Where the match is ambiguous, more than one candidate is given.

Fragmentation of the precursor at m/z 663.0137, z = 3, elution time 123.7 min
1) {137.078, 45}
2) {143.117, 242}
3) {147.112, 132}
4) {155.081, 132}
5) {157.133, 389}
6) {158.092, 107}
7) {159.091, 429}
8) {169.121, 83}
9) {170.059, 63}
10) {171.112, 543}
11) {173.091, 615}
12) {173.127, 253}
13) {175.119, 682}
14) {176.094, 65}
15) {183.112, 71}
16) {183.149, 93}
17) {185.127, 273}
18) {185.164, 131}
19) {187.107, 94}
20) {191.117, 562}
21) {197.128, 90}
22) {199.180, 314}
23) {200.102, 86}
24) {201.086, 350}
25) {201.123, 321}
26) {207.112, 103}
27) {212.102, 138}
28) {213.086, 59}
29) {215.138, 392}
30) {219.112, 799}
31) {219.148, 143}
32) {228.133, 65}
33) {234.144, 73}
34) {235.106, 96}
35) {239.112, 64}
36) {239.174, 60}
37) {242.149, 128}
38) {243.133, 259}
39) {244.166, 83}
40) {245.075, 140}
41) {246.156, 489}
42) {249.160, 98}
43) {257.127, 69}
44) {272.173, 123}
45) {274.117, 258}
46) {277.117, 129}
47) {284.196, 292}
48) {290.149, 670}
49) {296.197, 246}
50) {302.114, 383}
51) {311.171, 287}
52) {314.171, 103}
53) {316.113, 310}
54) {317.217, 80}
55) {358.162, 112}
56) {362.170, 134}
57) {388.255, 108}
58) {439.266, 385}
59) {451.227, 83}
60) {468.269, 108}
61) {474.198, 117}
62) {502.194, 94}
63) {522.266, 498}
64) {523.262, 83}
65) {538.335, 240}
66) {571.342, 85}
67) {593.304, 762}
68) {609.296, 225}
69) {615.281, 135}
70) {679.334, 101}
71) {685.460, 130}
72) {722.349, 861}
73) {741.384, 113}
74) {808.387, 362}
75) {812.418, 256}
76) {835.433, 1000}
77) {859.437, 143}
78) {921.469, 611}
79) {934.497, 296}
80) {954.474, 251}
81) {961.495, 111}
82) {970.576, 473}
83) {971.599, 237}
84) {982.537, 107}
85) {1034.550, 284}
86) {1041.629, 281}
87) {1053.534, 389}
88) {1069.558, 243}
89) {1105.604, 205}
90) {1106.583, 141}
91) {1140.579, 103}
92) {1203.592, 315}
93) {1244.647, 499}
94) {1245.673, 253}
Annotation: y7+ = 835.43, y6+ = 722.35, y5+ = 593.30, y1+ = 175.12, a2+ = 173.09, y11+ = 1244.65, y4+ = 522.27, y2+ = 246.16, imm W = 159.09, b9+ = 1053.53, internal KPNV = 439.27, b2+ = 201.09, b3+ = 316.11, y8+ = 934.50, internal PNV = 311.17, b8+ = 954.47, b5+ = 615.28, a4+ = 474.20, y1-NH3+ = 158.09, internal LEA = 314.17, b4+ = 502.19
Call: AEDWLKPNVVLEAFEAR
Confidence: secure
Modifications: none
Chemical formula: C91H139N23O27
Precursor mass error: -0.9 ppm
Matched intensity: 37%
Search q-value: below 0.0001
Order not shown by the fragments: A1-E2, P7-N8, F14-E15
Probable second peptide in the scan: VALAGDIIALAGLK, 2+, precursor 662.91. Ions: y1+ = 147.11, b2+ = 171.11, b3+ = 284.20, y3+ = 317.22, y4+ = 388.26, y7+ = 685.46, y11+ = 1041.63

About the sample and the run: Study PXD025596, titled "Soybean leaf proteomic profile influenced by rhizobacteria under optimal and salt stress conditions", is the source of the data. Species: Glycine max. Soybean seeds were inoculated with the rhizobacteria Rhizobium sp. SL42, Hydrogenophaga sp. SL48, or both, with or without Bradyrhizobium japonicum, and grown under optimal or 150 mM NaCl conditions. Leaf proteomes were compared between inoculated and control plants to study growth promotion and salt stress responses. Recorded for this sample: material: leaf; setting: growth chamber, vermiculite; time: 28 days after planting. Digested with trypsin. Data were collected on Q Exactive HF.